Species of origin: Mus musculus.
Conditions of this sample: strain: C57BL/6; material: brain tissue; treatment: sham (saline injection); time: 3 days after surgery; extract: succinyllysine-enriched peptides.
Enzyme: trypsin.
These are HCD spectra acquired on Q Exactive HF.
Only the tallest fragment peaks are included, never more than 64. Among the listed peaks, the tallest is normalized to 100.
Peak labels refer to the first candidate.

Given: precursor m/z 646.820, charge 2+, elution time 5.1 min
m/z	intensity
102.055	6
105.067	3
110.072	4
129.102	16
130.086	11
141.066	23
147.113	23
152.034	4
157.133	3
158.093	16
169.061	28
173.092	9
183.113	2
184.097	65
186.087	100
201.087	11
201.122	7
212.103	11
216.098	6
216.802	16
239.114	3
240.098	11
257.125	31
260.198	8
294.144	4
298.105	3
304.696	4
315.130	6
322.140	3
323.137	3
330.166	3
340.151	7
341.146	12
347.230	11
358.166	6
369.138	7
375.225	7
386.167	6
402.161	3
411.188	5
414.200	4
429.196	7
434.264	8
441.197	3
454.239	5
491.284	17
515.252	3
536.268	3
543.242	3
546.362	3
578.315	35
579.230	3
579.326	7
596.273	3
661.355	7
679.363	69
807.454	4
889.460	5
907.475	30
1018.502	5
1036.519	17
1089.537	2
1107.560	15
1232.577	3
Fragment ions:
147.11 y1
260.20 y2
347.23 y3
434.26 y4
491.28 y5
578.32 y6
679.36 y7
907.48 y8
454.24 y8++
1036.52 y9
1107.56 y10
186.09 b2
257.13 b3
386.17 b4
358.17 b6++
129.10 y1-H2O
130.09 y1-NH3
661.36 y7-H2O
889.46 y8-H2O
1018.50 y9-H2O
1089.54 y10-H2O
169.06 b2-NH3
239.11 b3-H2O
240.10 b3-NH3
369.14 b4-NH3
596.27 b5-H2O
158.09 a2
173.09 int(AE-CO)
183.11 int(SI-H2O)
201.09 int(AE)
201.12 int(SI)
315.13 int(NAE)
330.17 int(K(succ)T)
411.19 int(AEK(succ)-H2O)
429.20 int(AEK(succ))
543.24 int(NAEK(succ))
102.06 immonium E
Likeliest peptide: ANAEK(succ)TSGSSIK - confident, 99%
Elemental formula: C52H89N15O23
Theoretical neutral mass: 1291.6256 Da
Share of listed intensity explained: 72%
From protein: ATP synthase F(1) complex subunit epsilon, mitochondrial (Atp5f1e, P56382)
Location: 33-44
Organism: Mus musculus
Measured neutral mass: 1291.625 Da
Stretches of unproven order: A1-N2